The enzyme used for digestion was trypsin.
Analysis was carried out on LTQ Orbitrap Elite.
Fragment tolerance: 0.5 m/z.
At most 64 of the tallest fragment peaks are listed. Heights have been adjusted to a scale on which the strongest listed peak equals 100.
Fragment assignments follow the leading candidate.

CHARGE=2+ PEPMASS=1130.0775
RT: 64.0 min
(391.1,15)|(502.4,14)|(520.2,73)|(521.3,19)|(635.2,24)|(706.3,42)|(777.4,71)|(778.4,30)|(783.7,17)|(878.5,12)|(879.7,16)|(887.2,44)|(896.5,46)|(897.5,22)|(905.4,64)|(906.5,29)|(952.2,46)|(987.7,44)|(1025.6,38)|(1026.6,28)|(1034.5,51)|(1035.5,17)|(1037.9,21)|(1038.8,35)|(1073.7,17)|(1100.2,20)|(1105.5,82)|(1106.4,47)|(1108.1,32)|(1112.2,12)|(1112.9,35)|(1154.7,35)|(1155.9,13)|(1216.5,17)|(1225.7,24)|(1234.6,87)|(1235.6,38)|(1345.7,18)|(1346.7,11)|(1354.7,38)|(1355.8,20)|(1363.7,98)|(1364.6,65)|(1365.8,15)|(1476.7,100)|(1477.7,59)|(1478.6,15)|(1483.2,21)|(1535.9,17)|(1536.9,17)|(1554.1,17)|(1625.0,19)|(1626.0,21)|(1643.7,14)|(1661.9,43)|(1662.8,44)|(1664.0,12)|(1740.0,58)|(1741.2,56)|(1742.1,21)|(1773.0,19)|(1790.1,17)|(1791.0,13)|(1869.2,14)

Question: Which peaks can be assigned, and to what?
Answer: {"391.1": "y3", "520.2": "y4", "635.2": "y5", "706.3": "y6", "777.4": "y7", "905.4": "y8", "1034.5": "y9", "1105.5": "y10", "1234.6": "y11", "1363.7": "y12", "1476.7": "y13", "1661.9": "y14", "1790.1": "y15", "952.2": "y16²⁺", "987.7": "y17²⁺", "1037.9": "y18²⁺", "1073.7": "y19²⁺", "783.7": "b7", "896.5": "b8", "1025.6": "b9", "1154.7": "b10", "1225.7": "b11", "1354.7": "b12", "1625.0": "b15", "1740.0": "b16", "1216.5": "y11-H2O", "878.5": "b8-H2O", "1535.9": "b14-H2O", "521.3": "y4+i", "778.4": "y7+i", "897.5": "b8+i", "906.5": "y8+i", "1026.6": "b9+i", "1035.5": "y9+i", "1106.4": "y10+i", "1155.9": "b10+i", "1235.6": "y11+i", "1355.8": "b12+i", "1364.6": "y12+i", "1477.7": "y13+i", "1536.9": "b14-H2O+i", "1626.0": "b15+i", "1662.8": "y14+i", "1741.2": "b16+i", "1791.0": "y15+i"}

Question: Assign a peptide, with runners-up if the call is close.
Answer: LATALQK[Carbamidomethyl]LEEAEKAADESER (confidence 0.90)

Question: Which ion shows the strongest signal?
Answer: The signal at m/z 1476.7 corresponds to y13, namely the last 13 residues (LEEAEKAADESER), charge 1+.

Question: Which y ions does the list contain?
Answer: y3, y4, y5, y6, y7, y8, y9, y10, y11, y12, y13, y14, y15, y16, y17, y18 and y19.

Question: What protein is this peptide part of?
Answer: Tropomyosin beta chain (Tpm2, P58774), residues 106 to 125 (not unique: other genes encoding it, 3).

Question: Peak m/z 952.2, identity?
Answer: The annotation at m/z 952.2 is y16²⁺, which stands for the last 16 residues (LQKLEEAEKAADESER), charge 2+.